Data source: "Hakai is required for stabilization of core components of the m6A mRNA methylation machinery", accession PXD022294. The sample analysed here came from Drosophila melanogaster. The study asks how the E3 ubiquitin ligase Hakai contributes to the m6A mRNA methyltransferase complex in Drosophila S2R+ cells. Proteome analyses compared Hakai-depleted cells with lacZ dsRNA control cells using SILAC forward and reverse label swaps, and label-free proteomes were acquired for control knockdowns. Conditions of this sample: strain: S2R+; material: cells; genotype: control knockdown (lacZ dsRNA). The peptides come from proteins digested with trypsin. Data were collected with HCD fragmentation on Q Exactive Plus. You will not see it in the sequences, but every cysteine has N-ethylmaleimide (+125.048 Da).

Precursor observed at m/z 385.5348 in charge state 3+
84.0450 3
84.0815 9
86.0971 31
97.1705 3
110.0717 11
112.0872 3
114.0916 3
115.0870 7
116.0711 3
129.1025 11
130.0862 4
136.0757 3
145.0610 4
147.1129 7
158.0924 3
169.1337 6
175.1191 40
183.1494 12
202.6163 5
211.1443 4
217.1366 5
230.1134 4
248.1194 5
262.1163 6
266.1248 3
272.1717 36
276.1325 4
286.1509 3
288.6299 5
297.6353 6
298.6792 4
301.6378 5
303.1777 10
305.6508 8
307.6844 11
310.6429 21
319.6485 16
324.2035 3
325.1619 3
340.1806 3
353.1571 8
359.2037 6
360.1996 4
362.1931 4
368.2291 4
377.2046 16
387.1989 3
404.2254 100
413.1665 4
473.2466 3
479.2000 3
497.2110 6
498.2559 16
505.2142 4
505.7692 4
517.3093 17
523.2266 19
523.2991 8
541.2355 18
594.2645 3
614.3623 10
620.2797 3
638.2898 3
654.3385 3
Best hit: SGAHSTPITQR
Probability: 0.99
Monoisotopic mass: 1153.5840 Da
Precursor error: -1.2 ppm
Cleavages seen: 7 of 10
Organism: Drosophila melanogaster
Observed mass: 1153.583 Da
Residues the ladder does not order: S1-G2, A3-H4, S5-T6
Identified fragments: immonium Q-NH3 84.0450 | immonium L/I 86.0971 | immonium H 110.0717 | immonium R-NH3 112.0872 | b2 145.0610 | y1-NH3 158.0924 | y1 175.1191 | internal-PI-CO 183.1494 | y3^2 202.6163 | internal-PI 211.1443 | internal-TQ 230.1134 | b6-H2O^2 262.1163 | internal-GAH 266.1248 | y2-NH3 286.1509 | y5-H2O^2 298.6792 | y2 303.1777 | y5^2 307.6844 | b7-H2O^2 310.6429 | b7^2 319.6485 | a4 325.1619 | b4 353.1571 | y3-NH3 387.1989 | y3 404.2254 | y9^2 505.7692 | y4 517.3093 | b6-H2O 523.2266 | b6 541.2355 | y5 614.3623 | b7-H2O 620.2797 | b7 638.2898